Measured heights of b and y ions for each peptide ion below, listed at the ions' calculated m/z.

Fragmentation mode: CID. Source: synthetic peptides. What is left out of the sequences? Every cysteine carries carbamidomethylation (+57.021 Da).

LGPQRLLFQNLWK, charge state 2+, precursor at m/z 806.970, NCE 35
m/z 1280.747 (I 100) [b11] m/z 778.493 (I 66) [b7] m/z 640.877 (I 44) [b11^2+] m/z 584.335 (I 43) [b10^2+] m/z 925.562 (I 42) [b8]
m/z 1053.620 (I 42) [b9] m/z 733.917 (I 32) [b12^2+] m/z 333.192 (I 31) [y2] m/z 1167.663 (I 30) [b10] m/z 721.917 (I 28) [y11^2+]
m/z 835.446 (I 26) [y6] m/z 1466.827 (I 26) [b12] m/z 750.428 (I 25) [y12^2+] m/z 560.319 (I 18) [y4] m/z 665.409 (I 18) [b6]
m/z 688.378 (I 14) [y5] m/z 552.325 (I 13) [b5] m/z 948.530 (I 12) [y7] m/z 527.314 (I 11) [b9^2+] m/z 1061.614 (I 9) [y8]
m/z 446.276 (I 8) [y3] m/z 389.750 (I 6) [b7^2+] m/z 1217.715 (I 4) [y9] m/z 609.361 (I 3) [y9^2+] m/z 396.224 (I 1) [b4]
m/z 531.311 (I 1) [y8^2+] m/z 673.391 (I 1) [y10^2+]

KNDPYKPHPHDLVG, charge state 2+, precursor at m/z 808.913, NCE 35
m/z 771.397 (I 100) [b13^2+] m/z 1259.653 (I 79) [y11] m/z 980.495 (I 45) [b8] m/z 721.862 (I 39) [b12^2+] m/z 871.442 (I 37) [y8]
m/z 665.320 (I 32) [b11^2+] m/z 746.383 (I 32) [b6] m/z 637.330 (I 31) [y6] m/z 358.172 (I 29) [b3] m/z 744.865 (I 27) [y13^2+]
m/z 630.330 (I 12) [y11^2+] m/z 607.807 (I 8) [b10^2+] m/z 999.537 (I 7) [y9] m/z 618.288 (I 5) [b5] m/z 1374.680 (I 5) [y12]
m/z 540.278 (I 3) [y5] m/z 687.844 (I 3) [y12^2+] m/z 774.389 (I 2) [y7] m/z 1077.548 (I 2) [b9] m/z 1214.607 (I 2) [b10]
m/z 843.436 (I 1) [b7] m/z 1162.600 (I 1) [y10] m/z 1329.633 (I 1) [b11] m/z 1488.723 (I 1) [y13]

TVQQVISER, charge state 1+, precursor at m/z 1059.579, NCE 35
m/z 556.309 (I 100) [b5] m/z 457.241 (I 46) [b4] m/z 504.278 (I 36) [y4] m/z 669.393 (I 34) [b6] m/z 603.346 (I 33) [y5]
m/z 731.405 (I 32) [y6] m/z 958.532 (I 25) [y8] m/z 859.463 (I 21) [y7] m/z 329.182 (I 15) [b3] m/z 391.194 (I 14) [y3]
m/z 885.468 (I 12) [b8] m/z 756.425 (I 8) [b7] m/z 304.162 (I 4) [y2]

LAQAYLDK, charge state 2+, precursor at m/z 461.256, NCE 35
m/z 737.383 (I 100) [y6] m/z 609.324 (I 51) [y5] m/z 369.195 (I 37) [y6^2+] m/z 185.128 (I 28) [b2] m/z 538.287 (I 19) [y4]
m/z 808.420 (I 18) [y7] m/z 313.187 (I 14) [b3] m/z 262.140 (I 9) [y2] m/z 384.224 (I 8) [b4] m/z 375.224 (I 7) [y3]
m/z 775.398 (I 5) [b7] m/z 404.714 (I 4) [y7^2+] m/z 547.287 (I 4) [b5] m/z 660.372 (I 4) [b6] m/z 147.113 (I 2) [y1]

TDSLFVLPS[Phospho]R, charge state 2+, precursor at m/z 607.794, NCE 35
m/z 552.254 (I 100) [y4] m/z 439.170 (I 58) [y3] m/z 663.335 (I 57) [b6] m/z 651.323 (I 54) [y5] m/z 776.419 (I 54) [b7]
m/z 798.391 (I 46) [y6] m/z 564.266 (I 36) [b5] m/z 399.699 (I 19) [y6^2+] m/z 342.117 (I 14) [y2] m/z 417.198 (I 13) [b4]
m/z 499.757 (I 8) [y8^2+] m/z 998.507 (I 7) [y8] m/z 217.082 (I 6) [b2] m/z 304.114 (I 6) [b3] m/z 557.271 (I 3) [y9^2+]
m/z 911.475 (I 3) [y7] m/z 873.472 (I 2) [b8] m/z 175.119 (I 1) [y1] m/z 456.241 (I 1) [y7^2+] m/z 1040.470 (I 1) [b9]